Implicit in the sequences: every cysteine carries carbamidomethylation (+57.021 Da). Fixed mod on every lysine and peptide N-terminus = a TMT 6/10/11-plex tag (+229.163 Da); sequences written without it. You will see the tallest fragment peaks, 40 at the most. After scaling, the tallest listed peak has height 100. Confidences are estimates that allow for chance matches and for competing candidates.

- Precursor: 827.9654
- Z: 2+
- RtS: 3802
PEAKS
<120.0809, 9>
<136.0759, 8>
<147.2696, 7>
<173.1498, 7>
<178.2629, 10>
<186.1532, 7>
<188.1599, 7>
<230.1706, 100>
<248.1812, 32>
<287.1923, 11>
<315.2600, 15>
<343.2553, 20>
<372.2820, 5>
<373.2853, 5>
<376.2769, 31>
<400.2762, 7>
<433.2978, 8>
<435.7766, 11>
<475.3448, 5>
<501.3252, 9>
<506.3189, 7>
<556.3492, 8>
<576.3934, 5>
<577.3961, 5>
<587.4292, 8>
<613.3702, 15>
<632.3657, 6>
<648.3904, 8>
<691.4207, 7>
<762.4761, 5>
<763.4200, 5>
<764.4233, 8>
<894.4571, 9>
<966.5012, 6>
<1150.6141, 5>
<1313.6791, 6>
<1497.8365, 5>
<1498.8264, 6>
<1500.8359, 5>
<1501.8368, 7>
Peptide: IYWSDLSQGK
Posterior probability: 0.99
Modifications: only the fixed ones; Molecular formula: C71[13C]8H121N15[15N]2O21; Explained intensity: 46%; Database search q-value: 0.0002
Assigned peaks: {"230.17": "tag ion", "376.28": "y1", "343.26": "b1", "315.26": "a1", "894.46": "b5", "648.39": "y4", "136.08": "imm Y", "433.30": "y2", "506.32": "b2"}

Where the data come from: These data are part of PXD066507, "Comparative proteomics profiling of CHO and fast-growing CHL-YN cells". Biological source: Cricetulus griseus. Recorded for this sample: tmt channels: CHO-K1-IgG cells, CHL-YN-IgG cells, lung tissue (triplicates); fraction: 24. Digestion protease: trypsin. Instrument: Orbitrap Fusion Lumos, HCD.